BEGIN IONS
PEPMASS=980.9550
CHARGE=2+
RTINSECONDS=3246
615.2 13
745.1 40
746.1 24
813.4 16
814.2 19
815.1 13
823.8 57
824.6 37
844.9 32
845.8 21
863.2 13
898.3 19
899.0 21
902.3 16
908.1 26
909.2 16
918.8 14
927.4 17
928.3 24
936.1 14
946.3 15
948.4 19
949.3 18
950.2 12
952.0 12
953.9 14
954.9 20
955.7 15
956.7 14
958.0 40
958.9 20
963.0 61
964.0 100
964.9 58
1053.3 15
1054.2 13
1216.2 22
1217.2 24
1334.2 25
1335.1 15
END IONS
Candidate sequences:
1) ASGVPYEVHIYPGC(+57.02)GHAF 45%
Precursor neutral mass: 1959.895 Da
Annotated peaks: 823.8 is y14 2+ | 745.1 is y7 | 908.1 is y8 | 746.1 is y7 isotope | 1216.2 is b11 | 909.2 is y8 isotope | 1053.3 is b10

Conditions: The proteins underwent trypsin digestion. The fragments were produced by CID. Fragments were measured at unit resolution, so match them within 0.5 m/z.